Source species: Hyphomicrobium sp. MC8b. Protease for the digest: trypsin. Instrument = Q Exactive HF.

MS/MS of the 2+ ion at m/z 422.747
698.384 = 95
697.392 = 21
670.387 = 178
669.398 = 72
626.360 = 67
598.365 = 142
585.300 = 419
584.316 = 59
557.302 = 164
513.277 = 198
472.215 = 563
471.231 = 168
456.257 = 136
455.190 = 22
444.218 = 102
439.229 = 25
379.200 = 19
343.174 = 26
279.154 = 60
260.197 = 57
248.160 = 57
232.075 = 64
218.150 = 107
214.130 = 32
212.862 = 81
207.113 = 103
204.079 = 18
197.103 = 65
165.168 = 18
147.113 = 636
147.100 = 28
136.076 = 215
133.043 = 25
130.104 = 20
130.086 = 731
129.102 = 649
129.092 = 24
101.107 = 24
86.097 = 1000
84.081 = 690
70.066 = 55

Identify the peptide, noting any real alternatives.
GREELLK
Certainty: secure

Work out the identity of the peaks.
86.097 imm. L/I, 130.086 y1-17, 84.081 imm. K-17, 129.102 y1-18, 147.113 y1, 472.215 b4, 585.300 b5, 670.387 a6, 557.302 a5, 444.218 a4, 698.384 b6, 197.103 b2-17, 260.197 y2, 214.130 b2, 343.174 b3, 101.107 imm. K, 455.190 b4-17, 130.104 y1-18 iso1

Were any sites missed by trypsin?
The peptide has 1, after R2.